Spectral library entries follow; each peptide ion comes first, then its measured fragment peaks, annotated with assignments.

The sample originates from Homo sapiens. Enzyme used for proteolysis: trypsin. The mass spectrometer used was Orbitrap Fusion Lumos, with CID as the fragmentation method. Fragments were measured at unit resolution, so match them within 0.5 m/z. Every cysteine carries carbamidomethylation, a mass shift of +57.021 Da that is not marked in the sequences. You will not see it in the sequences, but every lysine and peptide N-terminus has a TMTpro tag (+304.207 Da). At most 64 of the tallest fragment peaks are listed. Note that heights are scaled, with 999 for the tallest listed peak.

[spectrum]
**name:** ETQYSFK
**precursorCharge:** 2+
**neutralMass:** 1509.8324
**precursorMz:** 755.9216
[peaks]
434.3 | 220 = b1
451.4 | 207 = y1
452.4 | 38 = y1 13C
491.5 | 35
492.4 | 35
535.4 | 61 = b2
548.4 | 35
598.5 | 154 = y2
663.4 | 132 = b3
685.5 | 265 = y3
686.4 | 40 = y3 13C
715.5 | 35
719.4 | 76
723.0 | 139
723.6 | 182
724.0 | 983
724.8 | 92
732.0 | 36
734.0 | 46
736.0 | 41
737.9 | 49
741.4 | 38
743.0 | 35
744.5 | 35
746.9 | 125 = p-H2O++
747.3 | 105
747.6 | 75
748.1 | 42
792.6 | 45
798.6 | 35 = a4
815.7 | 37
826.5 | 195 = b4
827.7 | 39 = b4 13C
848.5 | 172 = y4
849.4 | 35 = y4 13C
895.5 | 49 = b5-H2O
913.6 | 135 = b5
976.5 | 94 = y5
1032.6 | 50 = a6
1042.6 | 109 = b6-H2O
1060.6 | 142 = b6
1077.7 | 379 = y6
1078.8 | 84 = y6 13C
1206.6 | 74
1278.7 | 38
1279.8 | 76
1281.8 | 145
1282.7 | 49
1333.7 | 44
1334.8 | 48
1335.8 | 62
1349.9 | 52
1350.8 | 425
1351.1 | 41
1351.8 | 571
1352.4 | 41
1352.8 | 999
1353.2 | 42
1353.8 | 571
1354.8 | 133
1355.3 | 35
1355.8 | 240
1356.8 | 107
1380.8 | 62
Chance of being right: 99%

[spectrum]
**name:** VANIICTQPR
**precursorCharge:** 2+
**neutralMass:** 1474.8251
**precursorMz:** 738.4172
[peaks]
376.3 | 178 = a1
404.3 | 363 = b1
501.4 | 129 = y4
563.3 | 105
589.5 | 165 = b3
661.4 | 114 = y5
674.1 | 179
676.3 | 163
677.0 | 233
677.7 | 135
681.6 | 127
684.9 | 180
690.5 | 95
693.7 | 133
697.7 | 119
698.6 | 179
700.5 | 138
702.6 | 755 = b4
703.6 | 204 = b4 13C
705.4 | 98
706.6 | 805
707.4 | 240
707.8 | 191
708.3 | 124
710.0 | 166
710.4 | 121
710.9 | 240
711.4 | 163
712.3 | 105
713.2 | 95
715.4 | 94
716.2 | 266
716.6 | 121
717.0 | 140
717.4 | 243
717.9 | 191
720.5 | 708
721.1 | 709
721.9 | 284
722.3 | 181
722.6 | 202
723.6 | 849
724.3 | 206
729.5 | 847 = p-H2O++
730.1 | 399
774.4 | 221 = y6
803.0 | 109
815.5 | 185 = b5
861.6 | 131
975.7 | 94 = b6
1001.6 | 177 = y8
1029.8 | 102
1072.7 | 999 = y9
1073.7 | 209 = y9 13C
1171.7 | 117
1204.7 | 143 = b8
1314.8 | 458
1315.8 | 949
1316.8 | 602
1317.8 | 509
1318.8 | 832
1319.8 | 203
1320.7 | 327
1321.8 | 384
Chance of being right: 99%

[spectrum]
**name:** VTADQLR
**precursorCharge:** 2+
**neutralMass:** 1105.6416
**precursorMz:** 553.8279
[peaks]
175.1 | 41 = y1
230.2 | 15
271.2 | 16
288.2 | 20 = y2
305.2 | 16
376.3 | 36 = a1
381.2 | 16
382.2 | 13
398.3 | 58 = y3-H2O
399.3 | 30
404.3 | 178 = b1
416.3 | 894 = y3
417.3 | 67 = y3 13C
476.2 | 151
505.4 | 58 = b2
513.3 | 13
518.4 | 26
518.8 | 44
523.8 | 20
524.4 | 84
531.3 | 18
531.8 | 96
532.4 | 168
532.9 | 29
536.2 | 30
544.8 | 130 = p-H2O++
545.5 | 226
548.3 | 28
576.4 | 46 = b3
602.4 | 15
690.5 | 14
691.4 | 999 = b4
692.4 | 108 = b4 13C
703.4 | 181 = y6
749.9 | 21
750.4 | 29
750.9 | 22
751.8 | 18
802.4 | 15
819.5 | 153 = b5
820.5 | 20 = b5 13C
874.5 | 19
875.5 | 38
877.5 | 51
904.5 | 21 = a6
905.5 | 17
929.5 | 24
931.6 | 20
932.6 | 153 = b6
933.5 | 42 = b6 13C
934.7 | 13
945.5 | 48
946.6 | 390
947.6 | 480
948.6 | 339
949.6 | 444
950.6 | 85
951.1 | 15
951.6 | 139
952.6 | 47
974.6 | 17
975.6 | 15
976.5 | 38
977.6 | 34
Chance of being right: 99%